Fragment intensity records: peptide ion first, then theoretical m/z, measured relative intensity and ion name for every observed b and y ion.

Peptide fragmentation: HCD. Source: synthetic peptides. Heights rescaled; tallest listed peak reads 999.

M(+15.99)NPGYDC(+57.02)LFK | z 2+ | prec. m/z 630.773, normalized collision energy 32
147.113 70 y1
262.086 350 b2
294.181 110 y2
359.138 30 b3
407.265 20 y3
416.160 10 b4
500.234 330 y8 2+
567.296 140 y4
682.323 110 y5
845.386 110 y6
902.408 290 y7
999.460 999 y8
1113.503 40 y9

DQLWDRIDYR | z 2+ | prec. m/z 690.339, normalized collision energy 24
175.119 20 y1
244.093 30 b2
338.182 999 y2
357.177 20 b3
361.701 80 y5 2+
632.825 360 y9 2+
658.283 10 b5
722.394 30 y5
927.468 40 b7
1042.495 689 b8
1205.559 10 b9

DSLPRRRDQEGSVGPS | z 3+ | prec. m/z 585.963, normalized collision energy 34
106.050 20 y1
203.103 709 y2
260.124 280 y3
359.193 20 y4
441.257 60 b7 2+
498.770 70 b8 2+
562.800 20 b9 2+
569.304 10 b5
627.321 50 b10 2+
655.832 30 b11 2+
699.348 130 b12 2+
720.869 40 y13 2+
748.882 190 b13 2+
777.393 999 b14 2+

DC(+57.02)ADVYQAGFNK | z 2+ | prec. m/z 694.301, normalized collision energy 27
147.113 40 y1
261.156 160 y2
276.065 769 b2
347.102 260 b3
408.224 80 y3
462.129 599 b4
465.246 300 y4
536.283 380 y5
561.197 250 b5
636.788 40 y11 2+
664.341 280 y6
724.261 60 b6
827.405 999 y7
852.319 30 b7
923.356 40 b8
926.473 330 y8
980.378 10 b9
1041.500 629 y9
1112.537 699 y10
1127.446 10 b10

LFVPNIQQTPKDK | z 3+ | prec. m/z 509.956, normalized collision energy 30
147.113 40 y1
261.160 569 b2
262.140 40 y2
360.228 40 b3
479.272 20 y8 2+
487.287 130 y4
536.293 60 y9 2+
571.324 20 b5
584.820 999 y10 2+
588.335 60 y5
634.354 290 y11 2+
716.394 50 y6
844.452 70 y7
957.536 60 y8
1071.579 50 y9
1168.632 30 y10

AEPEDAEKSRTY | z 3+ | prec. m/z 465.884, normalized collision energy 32
182.081 20 y1
201.087 220 b2
283.129 20 y2
327.682 20 y5 2+
427.722 50 y7 2+
439.230 30 y3
485.235 150 y8 2+
526.262 170 y4
542.209 50 b5
549.757 210 y9 2+
598.283 999 y10 2+
654.357 150 y5
783.400 100 y6
854.437 130 y7
969.464 250 y8
1098.506 130 y9

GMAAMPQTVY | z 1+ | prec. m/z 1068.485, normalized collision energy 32
182.081 40 y1
189.069 80 b2
260.106 450 b3
281.150 40 y2
331.143 519 b4
462.184 120 b5
510.256 60 y4
559.237 20 b6
607.309 999 y5
687.295 20 b7
738.349 130 y6
788.343 40 b8
887.411 20 b9

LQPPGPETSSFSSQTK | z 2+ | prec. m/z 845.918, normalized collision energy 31
147.113 10 y1
242.150 50 b2
248.160 30 y2
599.783 10 y11 2+
676.820 100 y13 2+
725.346 999 y14 2+
871.416 10 y8
972.463 20 y9
1198.559 10 y11
1255.580 30 y12
1352.633 30 y13
1449.686 40 y14

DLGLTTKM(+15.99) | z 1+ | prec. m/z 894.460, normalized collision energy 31
166.053 100 y1
229.118 140 b2
286.140 899 b3
294.148 999 y2
395.196 859 y3
399.224 450 b4
496.244 629 y4
500.271 460 b5
601.319 230 b6
609.328 90 y5
666.349 250 y6
729.414 140 b7
779.433 180 y7

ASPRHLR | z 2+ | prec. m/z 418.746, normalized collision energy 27
159.076 227 b2
175.119 999 y1
288.203 103 y2
339.712 474 y5 2+
383.228 51 y6 2+
412.230 165 b4
425.262 360 y3
549.289 175 b5
662.373 783 b6
678.416 31 y5

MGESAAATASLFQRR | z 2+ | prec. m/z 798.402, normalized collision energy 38
175.119 999 y1
189.069 480 b2
318.112 270 b3
405.144 160 b4
489.778 100 y8 2+
525.296 90 y9 2+
547.218 130 b6
560.815 140 y10 2+
596.333 130 y11 2+
606.347 90 y4
639.849 609 y12 2+
704.371 140 y13 2+
732.881 160 y14 2+
806.463 110 y6
978.548 170 y8
1049.585 210 y9
1120.622 190 y10